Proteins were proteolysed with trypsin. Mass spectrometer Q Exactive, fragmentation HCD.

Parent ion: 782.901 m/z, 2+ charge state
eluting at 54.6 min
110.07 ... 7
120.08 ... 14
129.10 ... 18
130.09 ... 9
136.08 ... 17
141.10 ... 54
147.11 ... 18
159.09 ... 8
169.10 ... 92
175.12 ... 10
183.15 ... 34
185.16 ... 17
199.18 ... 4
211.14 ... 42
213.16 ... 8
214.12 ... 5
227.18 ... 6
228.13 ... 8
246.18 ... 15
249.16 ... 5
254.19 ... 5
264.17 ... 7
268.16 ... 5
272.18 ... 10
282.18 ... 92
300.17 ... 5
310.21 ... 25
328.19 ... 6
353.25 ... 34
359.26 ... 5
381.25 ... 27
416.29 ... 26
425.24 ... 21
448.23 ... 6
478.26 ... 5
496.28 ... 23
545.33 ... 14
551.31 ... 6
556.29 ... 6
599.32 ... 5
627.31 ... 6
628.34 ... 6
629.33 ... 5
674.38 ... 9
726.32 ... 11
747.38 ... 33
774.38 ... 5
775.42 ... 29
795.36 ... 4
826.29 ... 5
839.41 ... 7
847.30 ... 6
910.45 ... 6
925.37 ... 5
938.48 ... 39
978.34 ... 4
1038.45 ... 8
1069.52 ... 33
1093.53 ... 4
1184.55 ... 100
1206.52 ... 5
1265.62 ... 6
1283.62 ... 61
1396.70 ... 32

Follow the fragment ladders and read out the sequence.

Precursor at m/z 782.901 and 2+, hence neutral mass 1563.787 Da.

Reading from the C-terminal end, the y series starts at water plus a proton (19.018):
y1 147.11: +128.09 = K
y2 246.18: +99.07 = V
y3 359.26: +113.08 = L/I
y4 416.29: +57.03 = G
y5 545.33: +129.04 = E
y6 674.38: +129.05 = E
y7 775.42: +101.04 = T
y8 938.48: +163.06 = Y
y9 1069.52: +131.04 = M
y10 1184.55: +115.03 = D
y11 1283.62: +99.07 = V
y12 1396.70: +113.08 = L/I
From the end of the y ladder to the whole peptide (MH+): 168.09 = a gap consistent with A + P

In the b series, reading runs from the N-terminus and begins at a proton (1.007):
b2 169.10: +168.09 = a gap consistent with A + P
b3 282.18: +113.08 = L/I
b4 381.25: +99.07 = V
b5 496.28: +115.03 = D
b6 627.31: +131.03 = M
b ion 1206.52: +579.21 = a stretch that the mass alone does not identify
Last b ion to MH+ minus water: 340.26 = a stretch that the mass alone does not identify

Putting the steps together: <gap 168.09>LVDMYTEEGLVK. This is not a full sequence. Each L may be isoleucine.

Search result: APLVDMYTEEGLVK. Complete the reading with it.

AP weighs 168.090, for the gap of 168.09.
Calculated mass 1563.785 Da; observed 1563.787 Da.

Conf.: 99%
Fragment ions: 147.11 = y(1), 246.18 = y(2), 359.26 = y(3), 416.29 = y(4), 545.33 = y(5), 674.38 = y(6), 775.42 = y(7), 938.48 = y(8), 1069.52 = y(9), 1184.55 = y(10), 1283.62 = y(11), 1396.70 = y(12), 747.38 = y(13)^2, 169.10 = b(2), 282.18 = b(3), 381.25 = b(4), 496.28 = b(5), 627.31 = b(6), 1206.52 = b(11), 129.10 = y(1)-H2O, 130.09 = y(1)-NH3, 1265.62 = y(11)-H2O, 264.17 = b(3)-H2O, 478.26 = b(5)-H2O, 141.10 = a(2), 254.19 = a(3), 353.25 = a(4), 599.32 = a(6), 774.38 = parent-NH3^2, 183.15 = int PL-CO, 185.16 = int LV-CO, 211.14 = int PL, 213.16 = int LV, 310.21 = int PLV, 328.19 = int LVD, 425.24 = int PLVD, 136.08 = Y immonium